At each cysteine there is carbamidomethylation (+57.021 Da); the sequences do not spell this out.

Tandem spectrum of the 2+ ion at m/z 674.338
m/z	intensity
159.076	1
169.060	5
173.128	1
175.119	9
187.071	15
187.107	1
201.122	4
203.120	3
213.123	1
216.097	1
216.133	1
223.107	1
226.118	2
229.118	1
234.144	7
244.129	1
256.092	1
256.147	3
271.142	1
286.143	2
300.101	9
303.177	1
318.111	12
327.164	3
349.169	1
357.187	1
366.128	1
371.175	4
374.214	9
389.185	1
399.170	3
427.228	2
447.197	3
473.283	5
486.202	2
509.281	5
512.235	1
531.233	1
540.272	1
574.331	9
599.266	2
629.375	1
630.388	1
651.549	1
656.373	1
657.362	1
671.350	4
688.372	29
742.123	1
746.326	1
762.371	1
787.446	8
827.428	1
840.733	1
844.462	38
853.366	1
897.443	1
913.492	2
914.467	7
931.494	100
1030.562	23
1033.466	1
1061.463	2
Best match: EGMVSGVNTVAQR
Estimated confidence: confident
Close rivals: none found
Calculated mass: 1346.6612 Da | Cleavages seen: 11 of 12 | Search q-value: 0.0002
Annotated peaks:
159.076	1	a2+
169.060	5	b2-H2O+
173.128	1	int(TV-CO)
175.119	9	y1+
187.071	15	b2+
187.107	1	int(VS)
201.122	4	int(TV)
203.120	3	none
213.123	1	none
216.097	1	int(NT)
216.133	1	none
223.107	1	none
226.118	2	int(VSG-H2O)
229.118	1	none
234.144	7	none
244.129	1	int(VSG)
256.092	1	none
256.147	3	none
271.142	1	int(GVN)
286.143	2	none
300.101	9	b3-H2O+
303.177	1	y2+
318.111	12	b3+
327.164	3	none
349.169	1	none
357.187	1	y3-NH3+
366.128	1	none
371.175	4	none
374.214	9	y3+
389.185	1	none
399.170	3	b4-H2O+
427.228	2	none
447.197	3	none
473.283	5	y4+
486.202	2	b5-H2O+
509.281	5	none
512.235	1	none
531.233	1	none
540.272	1	none
574.331	9	y5+
599.266	2	none
629.375	1	none
630.388	1	none
651.549	1	none
656.373	1	none
657.362	1	none
671.350	4	y6-NH3+
688.372	29	y6+
742.123	1	none
746.326	1	none
762.371	1	none
787.446	8	y7+
827.428	1	y8-NH3+
840.733	1	none
844.462	38	y8+
853.366	1	none
897.443	1	none
913.492	2	y9-H2O+
914.467	7	y9-NH3+
931.494	100	y9+
1030.562	23	y10+
1033.466	1	none
1061.463	2	none

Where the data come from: Protease for the digest: trypsin. Instrument for these spectra: Q Exactive.